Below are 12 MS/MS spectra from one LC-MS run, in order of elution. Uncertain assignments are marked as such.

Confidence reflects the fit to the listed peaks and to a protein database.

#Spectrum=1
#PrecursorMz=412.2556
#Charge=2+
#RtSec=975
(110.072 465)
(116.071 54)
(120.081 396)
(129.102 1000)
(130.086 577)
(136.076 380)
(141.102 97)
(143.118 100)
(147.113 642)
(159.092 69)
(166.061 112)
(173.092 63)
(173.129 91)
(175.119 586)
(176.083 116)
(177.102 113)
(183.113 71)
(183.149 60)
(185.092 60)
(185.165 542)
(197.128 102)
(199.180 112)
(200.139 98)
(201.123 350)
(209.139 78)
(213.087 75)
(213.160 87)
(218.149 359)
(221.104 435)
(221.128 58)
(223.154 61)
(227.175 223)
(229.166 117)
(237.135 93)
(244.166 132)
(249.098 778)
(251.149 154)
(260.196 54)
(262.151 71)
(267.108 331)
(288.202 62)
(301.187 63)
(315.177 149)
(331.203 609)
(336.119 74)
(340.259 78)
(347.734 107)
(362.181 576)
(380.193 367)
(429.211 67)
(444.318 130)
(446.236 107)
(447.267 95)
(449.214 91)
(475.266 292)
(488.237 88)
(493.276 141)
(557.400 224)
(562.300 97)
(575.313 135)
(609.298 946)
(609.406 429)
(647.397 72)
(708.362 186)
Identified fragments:
| m/z | ion |
|---|---|
| 147.113 | y1 |
| 218.149 | y2 |
| 444.318 | y4 |
| 557.400 | y5 |
| 347.734 | y6^2 |
| 267.108 | b2 |
| 380.193 | b3 |
| 493.276 | b4 |
| 129.102 | y1-H2O |
| 130.086 | y1-NH3 |
| 200.139 | y2-H2O |
| 201.123 | y2-NH3 |
| 249.098 | b2-H2O |
| 362.181 | b3-H2O |
| 475.266 | b4-H2O |
| 340.259 | internal LLL |
| 110.072 | imm. H |
Proposed sequence: EHLLLAK (confidence 90%)
Taxon: Apis mellifera | Stretches of unproven order: none

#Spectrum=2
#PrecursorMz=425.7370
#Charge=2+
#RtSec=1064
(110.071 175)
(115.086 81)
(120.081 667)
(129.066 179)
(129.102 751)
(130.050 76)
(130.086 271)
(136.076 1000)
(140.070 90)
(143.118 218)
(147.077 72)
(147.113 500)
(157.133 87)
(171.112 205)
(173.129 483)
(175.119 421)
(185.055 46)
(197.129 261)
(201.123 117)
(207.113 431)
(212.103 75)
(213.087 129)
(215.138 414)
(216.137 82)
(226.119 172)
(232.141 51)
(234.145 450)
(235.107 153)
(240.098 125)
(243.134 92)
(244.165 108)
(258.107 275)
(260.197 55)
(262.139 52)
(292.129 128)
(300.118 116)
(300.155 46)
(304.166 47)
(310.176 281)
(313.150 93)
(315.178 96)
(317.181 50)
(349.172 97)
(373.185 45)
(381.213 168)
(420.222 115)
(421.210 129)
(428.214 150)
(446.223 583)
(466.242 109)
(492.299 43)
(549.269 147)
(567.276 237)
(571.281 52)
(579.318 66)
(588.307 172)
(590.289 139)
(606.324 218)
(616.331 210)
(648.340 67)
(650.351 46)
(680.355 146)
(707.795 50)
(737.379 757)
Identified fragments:
| m/z | ion |
|---|---|
| 147.113 | y1 |
| 310.176 | y2 |
| 567.276 | y4 |
| 680.355 | y5 |
| 737.379 | y6 |
| 171.112 | b2 |
| 129.102 | y1-H2O |
| 130.086 | y1-NH3 |
| 420.222 | y3-H2O |
| 421.210 | y3-NH3 |
| 549.269 | y4-H2O |
| 143.118 | a2 |
| 300.155 | internal GIE |
| 428.214 | internal GIEQ |
| 136.076 | imm. Y |
Proposed sequence: LGIEQYK (confidence 90%)
Taxon: Apis mellifera | Stretches of unproven order: E4-Q5

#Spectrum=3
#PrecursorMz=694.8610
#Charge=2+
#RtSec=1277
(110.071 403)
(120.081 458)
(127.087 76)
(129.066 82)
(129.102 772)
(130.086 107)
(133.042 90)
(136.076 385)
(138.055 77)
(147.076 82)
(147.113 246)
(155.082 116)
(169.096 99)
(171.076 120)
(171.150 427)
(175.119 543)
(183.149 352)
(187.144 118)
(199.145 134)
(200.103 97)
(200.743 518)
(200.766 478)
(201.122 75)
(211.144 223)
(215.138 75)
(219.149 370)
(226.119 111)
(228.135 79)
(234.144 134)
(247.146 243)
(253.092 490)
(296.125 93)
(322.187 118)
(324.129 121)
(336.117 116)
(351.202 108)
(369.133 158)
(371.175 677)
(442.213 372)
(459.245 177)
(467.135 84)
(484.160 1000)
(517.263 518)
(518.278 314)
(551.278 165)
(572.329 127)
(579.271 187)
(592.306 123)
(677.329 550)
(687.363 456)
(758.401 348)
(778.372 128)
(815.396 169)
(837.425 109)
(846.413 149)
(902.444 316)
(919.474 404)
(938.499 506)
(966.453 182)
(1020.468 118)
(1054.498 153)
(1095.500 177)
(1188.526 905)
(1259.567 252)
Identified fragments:
| m/z | ion |
|---|---|
| 147.113 | y1 |
| 234.144 | y2 |
| 517.263 | y5 |
| 687.363 | y7 |
| 758.401 | y8 |
| 247.146 | b2 |
| 129.102 | y1-H2O |
| 130.086 | y1-NH3 |
| 1054.498 | y11-NH3 |
| 219.149 | a2 |
| 120.081 | imm. F |
Proposed sequence: VFAQNAAGLGPESK (confidence 85%); else something unlisted (confidence 15%)
Taxon: Apis mellifera | Stretches of unproven order: V1-F2, A3-A6, G8-L9, G10-E12

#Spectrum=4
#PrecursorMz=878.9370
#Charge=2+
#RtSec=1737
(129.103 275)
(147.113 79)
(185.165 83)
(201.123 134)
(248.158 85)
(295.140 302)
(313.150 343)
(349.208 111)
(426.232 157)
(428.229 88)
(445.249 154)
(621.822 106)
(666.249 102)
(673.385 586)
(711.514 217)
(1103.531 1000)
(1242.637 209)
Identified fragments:
| m/z | ion |
|---|---|
| 147.113 | y1 |
| 248.158 | y2 |
| 349.208 | y3 |
| 673.385 | y6 |
| 1103.531 | y10 |
| 129.103 | y1-H2O |
| 201.123 | a2 |
| 295.140 | internal PSQ-H2O |
| 313.150 | internal PSQ |
| 426.232 | internal IPSQ |
Proposed sequence: DIPSQISNNDPNITTK (confidence 90%)
Taxon: Apis mellifera | Stretches of unproven order: D1-I6, S7-D10, P11-I13

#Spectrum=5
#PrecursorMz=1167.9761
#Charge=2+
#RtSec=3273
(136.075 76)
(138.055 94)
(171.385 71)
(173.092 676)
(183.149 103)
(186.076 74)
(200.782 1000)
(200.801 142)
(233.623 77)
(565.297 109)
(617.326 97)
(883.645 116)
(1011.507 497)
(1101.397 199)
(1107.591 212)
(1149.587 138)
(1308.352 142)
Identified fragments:
| m/z | ion |
|---|---|
| 173.092 | y2 |
| 1101.397 | b10 |
| 565.297 | y6-H2O |
| 136.075 | imm. Y |
Proposed sequence: GSEHESTEDEPDFYEEAPLPG (confidence 60%); else something unlisted (confidence 40%)

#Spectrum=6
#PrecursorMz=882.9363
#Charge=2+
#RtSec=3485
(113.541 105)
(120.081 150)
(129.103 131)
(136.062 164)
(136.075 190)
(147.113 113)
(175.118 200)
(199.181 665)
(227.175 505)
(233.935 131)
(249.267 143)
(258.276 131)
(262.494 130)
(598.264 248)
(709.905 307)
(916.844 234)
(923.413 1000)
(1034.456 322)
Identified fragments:
| m/z | ion |
|---|---|
| 147.113 | y1 |
| 598.264 | y5 |
| 923.413 | y8 |
| 227.175 | b2 |
| 129.103 | y1-H2O |
| 1034.456 | y9-NH3 |
| 199.181 | a2 |
| 136.075 | imm. Y |
Proposed sequence: LIIDC[+57.0215]VQPLDC[+57.0215]GAYK (confidence 90%)
Taxon: Apis mellifera | Stretches of unproven order: I3-Q7, P8-D10, C11-Y14

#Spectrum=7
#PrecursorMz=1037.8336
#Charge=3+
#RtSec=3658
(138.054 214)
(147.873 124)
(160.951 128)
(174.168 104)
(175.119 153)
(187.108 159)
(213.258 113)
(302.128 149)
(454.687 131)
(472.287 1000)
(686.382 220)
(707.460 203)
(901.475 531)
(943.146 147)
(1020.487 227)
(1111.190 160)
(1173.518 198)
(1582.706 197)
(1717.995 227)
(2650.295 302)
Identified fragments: no ion series assigned
Proposed sequence: no peptide assigned

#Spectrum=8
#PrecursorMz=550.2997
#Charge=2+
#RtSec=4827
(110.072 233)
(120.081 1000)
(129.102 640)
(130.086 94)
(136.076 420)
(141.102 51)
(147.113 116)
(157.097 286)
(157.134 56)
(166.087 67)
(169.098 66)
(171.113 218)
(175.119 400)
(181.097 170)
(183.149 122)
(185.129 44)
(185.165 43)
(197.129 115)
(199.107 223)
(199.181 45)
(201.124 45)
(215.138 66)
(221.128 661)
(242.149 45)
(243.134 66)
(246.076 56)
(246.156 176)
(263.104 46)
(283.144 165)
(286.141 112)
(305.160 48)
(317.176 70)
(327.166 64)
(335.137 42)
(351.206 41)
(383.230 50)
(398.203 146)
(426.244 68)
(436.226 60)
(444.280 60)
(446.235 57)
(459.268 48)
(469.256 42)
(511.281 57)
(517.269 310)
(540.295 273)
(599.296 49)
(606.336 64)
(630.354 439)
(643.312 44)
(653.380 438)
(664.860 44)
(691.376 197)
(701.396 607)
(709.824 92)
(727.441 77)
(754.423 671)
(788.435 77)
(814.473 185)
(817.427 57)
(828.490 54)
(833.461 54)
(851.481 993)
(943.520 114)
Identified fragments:
| m/z | ion |
|---|---|
| 175.119 | y1 |
| 469.256 | y3 |
| 540.295 | y4 |
| 653.380 | y5 |
| 754.423 | y6 |
| 851.481 | y7 |
| 426.244 | y7^2 |
| 305.160 | y2-NH3 |
| 221.128 | a2 |
| 157.134 | internal LA-CO |
| 171.113 | internal PT-CO |
| 181.097 | internal PT-H2O |
| 185.129 | internal LA |
| 197.129 | internal TL-H2O |
| 199.107 | internal PT |
| 215.138 | internal TL |
| 383.230 | internal PTLA |
| 120.081 | imm. F |
Proposed sequence: TFPTLAFFR (confidence 95%)
Taxon: Apis mellifera | Stretches of unproven order: T1-F2
Probable second peptide in the scan: GVELALAAEAR, charge 2, m/z 550.31; its peaks: b2 157.097, y2 246.156, b3 286.141, y4 446.235, y7 701.396, y9 943.520

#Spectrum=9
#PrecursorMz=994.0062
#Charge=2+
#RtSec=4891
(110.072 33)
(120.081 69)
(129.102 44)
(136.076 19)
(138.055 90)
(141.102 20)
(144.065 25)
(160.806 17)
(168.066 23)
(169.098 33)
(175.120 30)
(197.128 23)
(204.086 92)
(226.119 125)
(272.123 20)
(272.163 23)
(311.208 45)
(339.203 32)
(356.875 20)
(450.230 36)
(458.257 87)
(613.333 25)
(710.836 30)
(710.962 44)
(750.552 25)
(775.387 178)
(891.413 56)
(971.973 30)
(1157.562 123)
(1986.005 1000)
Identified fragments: no ion series assigned
Proposed sequence: no peptide assigned

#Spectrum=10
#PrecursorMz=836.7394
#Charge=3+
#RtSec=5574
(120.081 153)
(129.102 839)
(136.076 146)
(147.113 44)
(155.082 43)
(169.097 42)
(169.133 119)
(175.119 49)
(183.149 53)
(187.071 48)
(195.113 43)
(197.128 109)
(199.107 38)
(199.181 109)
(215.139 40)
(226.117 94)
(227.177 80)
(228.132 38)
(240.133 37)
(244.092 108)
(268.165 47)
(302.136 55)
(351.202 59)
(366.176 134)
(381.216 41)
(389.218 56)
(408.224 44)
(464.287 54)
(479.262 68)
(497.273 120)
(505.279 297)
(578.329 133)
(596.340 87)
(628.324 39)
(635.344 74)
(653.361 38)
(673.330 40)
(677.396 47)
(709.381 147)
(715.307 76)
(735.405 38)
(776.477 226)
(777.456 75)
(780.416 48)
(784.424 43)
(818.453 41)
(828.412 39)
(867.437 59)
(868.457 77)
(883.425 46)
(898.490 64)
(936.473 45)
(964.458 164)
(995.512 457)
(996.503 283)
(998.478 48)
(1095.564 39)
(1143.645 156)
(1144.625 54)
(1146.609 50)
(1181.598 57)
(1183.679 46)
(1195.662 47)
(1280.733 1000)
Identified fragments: no ion series assigned
Proposed sequence: no confident match

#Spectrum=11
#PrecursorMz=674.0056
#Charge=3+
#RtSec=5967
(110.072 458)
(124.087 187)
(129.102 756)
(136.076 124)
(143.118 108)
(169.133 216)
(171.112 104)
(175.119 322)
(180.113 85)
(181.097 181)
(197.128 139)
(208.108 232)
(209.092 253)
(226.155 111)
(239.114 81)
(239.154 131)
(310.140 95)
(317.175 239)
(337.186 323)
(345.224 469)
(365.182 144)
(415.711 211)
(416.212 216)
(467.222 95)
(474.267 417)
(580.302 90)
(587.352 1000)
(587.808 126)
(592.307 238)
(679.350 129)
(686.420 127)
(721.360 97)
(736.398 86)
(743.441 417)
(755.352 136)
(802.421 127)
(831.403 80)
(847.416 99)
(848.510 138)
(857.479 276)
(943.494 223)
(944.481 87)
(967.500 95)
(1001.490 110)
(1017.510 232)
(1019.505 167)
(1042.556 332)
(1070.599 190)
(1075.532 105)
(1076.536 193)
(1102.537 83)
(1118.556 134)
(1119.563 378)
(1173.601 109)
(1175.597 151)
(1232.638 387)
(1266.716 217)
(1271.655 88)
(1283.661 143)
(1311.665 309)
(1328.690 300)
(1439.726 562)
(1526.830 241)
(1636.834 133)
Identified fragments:
| m/z | ion |
|---|---|
| 175.119 | y1 |
| 1075.532 | b10 |
| 587.808 | b11^2 |
| 831.403 | b18^2 |
Proposed sequence: KEDSSKSVDVVGTGGASGPSR (confidence 55%); else something unlisted (confidence 45%)

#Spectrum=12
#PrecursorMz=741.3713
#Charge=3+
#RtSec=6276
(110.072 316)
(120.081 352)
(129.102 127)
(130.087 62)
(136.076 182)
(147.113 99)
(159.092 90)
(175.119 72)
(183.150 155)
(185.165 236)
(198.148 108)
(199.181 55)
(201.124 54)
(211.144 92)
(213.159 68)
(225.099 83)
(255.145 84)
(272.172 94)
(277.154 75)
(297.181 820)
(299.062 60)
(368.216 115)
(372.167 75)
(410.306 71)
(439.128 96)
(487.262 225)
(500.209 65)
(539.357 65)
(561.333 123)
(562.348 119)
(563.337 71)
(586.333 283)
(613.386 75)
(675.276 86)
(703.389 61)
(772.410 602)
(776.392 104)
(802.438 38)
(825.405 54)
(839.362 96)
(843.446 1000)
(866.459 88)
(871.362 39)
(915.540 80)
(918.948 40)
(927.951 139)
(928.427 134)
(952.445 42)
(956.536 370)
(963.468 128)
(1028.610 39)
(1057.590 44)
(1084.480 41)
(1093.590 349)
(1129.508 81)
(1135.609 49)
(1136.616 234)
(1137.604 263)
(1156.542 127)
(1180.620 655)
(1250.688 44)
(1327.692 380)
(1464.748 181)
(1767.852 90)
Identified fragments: no ion series assigned
Proposed sequence: none found

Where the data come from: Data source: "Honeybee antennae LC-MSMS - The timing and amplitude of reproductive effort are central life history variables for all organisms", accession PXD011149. Sample origin: Apis mellifera. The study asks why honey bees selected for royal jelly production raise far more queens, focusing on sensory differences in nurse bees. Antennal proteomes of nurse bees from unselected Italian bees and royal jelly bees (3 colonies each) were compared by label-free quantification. The digesting enzyme was trypsin. Data were collected on Q Exactive.